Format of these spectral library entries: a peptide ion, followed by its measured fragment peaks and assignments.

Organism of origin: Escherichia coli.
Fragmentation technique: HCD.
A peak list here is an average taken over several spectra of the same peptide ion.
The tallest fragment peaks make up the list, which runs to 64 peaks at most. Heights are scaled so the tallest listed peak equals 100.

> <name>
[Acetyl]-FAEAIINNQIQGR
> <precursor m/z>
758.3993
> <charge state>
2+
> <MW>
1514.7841
101.071 ... 6 Q immonium
102.055 ... 5 E immonium
110.072 ... 13
120.081 ... 30 F immonium
129.102 ... 14
134.993 ... 6
136.076 ... 16
147.113 ... 8
162.092 ... 20 a1
175.119 ... 17 y1
210.027 ... 3
232.141 ... 19 y2
233.129 ... 27 a2
243.113 ... 20 b2-H2O
261.124 ... 39 b2
261.155 ... 4
303.431 ... 26
360.197 ... 17 y3
390.166 ... 70 b3
461.203 ... 93 b4
473.283 ... 11 y4
574.291 ... 19 b5
601.341 ... 6 y5
715.385 ... 17 y6
829.427 ... 57 y7
926.482 ... 6
942.511 ... 100 y8
1055.595 ... 36 y9
1126.639 ... 24 y10
1255.677 ... 16 y11
$$$$
Posterior probability: 0.99

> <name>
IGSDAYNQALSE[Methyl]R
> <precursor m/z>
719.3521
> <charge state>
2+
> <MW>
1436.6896
101.071 ... 3 Q immonium
110.071 ... 10
120.081 ... 6
129.103 ... 22
134.993 ... 6
136.076 ... 29 Y immonium
143.118 ... 4 a2
147.113 ... 10
171.113 ... 21 b2
175.120 ... 18 y1
178.054 ... 100
186.124 ... 7
197.128 ... 5
203.067 ... 4 SD internal
210.026 ... 78
242.078 ... 3 GSD-H2O internal
258.144 ... 7 b3
260.088 ... 9 GSD internal
274.103 ... 6 SDA internal
318.178 ... 9 y2
331.125 ... 19 GSDA internal
355.159 ... 7 b4-H2O
373.173 ... 11 b4
398.203 ... 6
405.210 ... 44 y3
416.213 ... 8 a5
426.197 ... 5 b5-H2O
444.209 ... 6 b5
494.187 ... 6
518.292 ... 19 y4
562.252 ... 10
589.336 ... 31 y5
590.328 ... 7
674.350 ... 9
701.361 ... 7
702.349 ... 6
710.351 ... 14 prec-H2O++
710.867 ... 18
717.388 ... 23 y6
749.369 ... 4
759.432 ... 5
814.395 ... 8 y7-NH3
831.434 ... 66 y7
860.471 ... 13
917.464 ... 8
977.465 ... 6 y8-NH3
994.493 ... 54 y8
1023.537 ... 12
1032.477 ... 7
1065.533 ... 25 y9
1066.523 ... 13 y9 isotope
1103.520 ... 6
1180.553 ... 12 y10
1267.590 ... 10 y11
1324.615 ... 25 y12
1325.594 ... 15
$$$$
Posterior probability: 0.99